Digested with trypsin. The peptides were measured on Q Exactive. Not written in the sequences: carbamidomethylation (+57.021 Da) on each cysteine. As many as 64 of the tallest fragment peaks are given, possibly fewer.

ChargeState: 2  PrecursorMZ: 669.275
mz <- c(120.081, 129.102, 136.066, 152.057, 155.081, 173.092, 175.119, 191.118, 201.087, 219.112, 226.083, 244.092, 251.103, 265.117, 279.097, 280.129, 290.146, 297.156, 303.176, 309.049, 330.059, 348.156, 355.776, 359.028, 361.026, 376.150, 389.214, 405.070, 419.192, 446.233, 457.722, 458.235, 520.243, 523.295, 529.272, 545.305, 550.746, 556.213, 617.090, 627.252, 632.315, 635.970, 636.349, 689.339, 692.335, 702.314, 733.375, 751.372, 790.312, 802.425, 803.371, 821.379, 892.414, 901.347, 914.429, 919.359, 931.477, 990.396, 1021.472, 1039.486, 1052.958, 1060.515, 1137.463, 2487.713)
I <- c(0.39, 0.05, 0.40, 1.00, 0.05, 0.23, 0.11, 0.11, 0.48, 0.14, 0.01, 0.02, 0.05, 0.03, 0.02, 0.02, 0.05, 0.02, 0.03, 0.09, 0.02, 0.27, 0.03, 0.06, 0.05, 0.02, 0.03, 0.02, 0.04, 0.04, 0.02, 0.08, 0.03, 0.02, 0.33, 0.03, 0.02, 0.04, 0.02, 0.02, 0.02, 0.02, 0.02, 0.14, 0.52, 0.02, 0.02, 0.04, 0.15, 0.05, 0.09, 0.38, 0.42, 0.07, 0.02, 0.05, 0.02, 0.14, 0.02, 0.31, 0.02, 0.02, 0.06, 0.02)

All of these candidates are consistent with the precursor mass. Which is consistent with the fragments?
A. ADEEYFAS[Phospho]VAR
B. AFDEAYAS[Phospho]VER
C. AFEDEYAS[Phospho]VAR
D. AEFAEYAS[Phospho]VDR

The answer is AEFAEYAS[Phospho]VDR, option D.

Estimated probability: 99%
Labelled peaks: 692.335 -> y6-H3PO4, 201.087 -> b2, 892.414 -> y8-H3PO4, 120.081 -> imm. F, 821.379 -> y7-H3PO4, 529.272 -> y5-H3PO4, 1039.486 -> y9-H3PO4, 348.156 -> b3, 173.092 -> a2, 790.312 -> y6, 219.112 -> internal FA, 990.396 -> y8, 191.118 -> internal FA-CO, 175.119 -> y1, 458.235 -> y4-H3PO4, 901.347 -> y7-H2O, 1137.463 -> y9, 919.359 -> y7, 290.146 -> y2, 556.213 -> y4, 419.192 -> b4, 389.214 -> y3, 520.243 -> y9-H3PO4^2, 627.252 -> y5